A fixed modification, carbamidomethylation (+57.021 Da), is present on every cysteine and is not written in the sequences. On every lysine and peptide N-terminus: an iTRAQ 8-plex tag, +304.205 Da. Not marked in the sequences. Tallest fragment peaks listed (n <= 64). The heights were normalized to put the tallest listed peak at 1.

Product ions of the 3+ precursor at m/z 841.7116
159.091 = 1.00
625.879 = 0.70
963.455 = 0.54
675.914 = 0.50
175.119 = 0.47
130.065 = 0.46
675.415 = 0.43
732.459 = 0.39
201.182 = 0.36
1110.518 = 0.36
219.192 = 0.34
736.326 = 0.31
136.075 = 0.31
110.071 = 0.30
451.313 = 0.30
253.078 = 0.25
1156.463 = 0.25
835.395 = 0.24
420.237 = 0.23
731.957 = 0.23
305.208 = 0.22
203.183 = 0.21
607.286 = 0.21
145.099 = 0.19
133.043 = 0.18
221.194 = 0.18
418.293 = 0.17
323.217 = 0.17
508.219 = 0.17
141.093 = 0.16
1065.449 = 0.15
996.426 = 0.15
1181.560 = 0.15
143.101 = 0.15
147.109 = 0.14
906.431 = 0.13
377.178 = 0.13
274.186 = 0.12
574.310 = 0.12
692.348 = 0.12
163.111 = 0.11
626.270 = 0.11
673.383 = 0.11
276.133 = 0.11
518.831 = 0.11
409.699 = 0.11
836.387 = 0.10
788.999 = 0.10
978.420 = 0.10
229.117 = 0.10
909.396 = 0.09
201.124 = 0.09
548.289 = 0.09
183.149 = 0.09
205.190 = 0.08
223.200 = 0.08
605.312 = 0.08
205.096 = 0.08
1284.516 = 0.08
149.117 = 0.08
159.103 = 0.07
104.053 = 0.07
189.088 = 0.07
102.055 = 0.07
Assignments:
y1+ +R: 175.119
y3+ +SD: 377.178
y4+ +M: 508.219
y5+ +V: 607.286
y6+ +E: 736.326
y7+ +V: 835.395
y8+ +A: 906.431
y9+ +G: 963.455
y10+ +F: 1110.518
y11+ +A: 1181.560
b1+ +D: 420.237
b2+ +Q: 548.289
b3+ +G: 605.312
b4+ +S: 692.348
b6+ +CG: 909.396
b7+ +S: 996.426
b8+ +C: 1156.463
b7-H2O+: 978.420
AFG internal: 276.133
imm E: 102.055
imm M: 104.053
imm C(cam): 133.043
imm W: 159.091
Top hit: DQGSCGSCWAFGAVEVMSDR - fairly confident, 90%
PTMs: only the fixed ones
Chemical formula: C97[13C]7H159N30[15N]O36S3
Matched intensity: 39%
Precursor neutral mass: 2522.113 Da

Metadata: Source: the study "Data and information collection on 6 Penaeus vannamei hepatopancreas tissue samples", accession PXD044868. Biological source: Penaeus vannamei. Recorded for this sample: material: hepatopancreas; treatment: white spot syndrome virus infection; time: 12 h post infection. The peptides result from digestion with trypsin. Spectra from Q Exactive HF.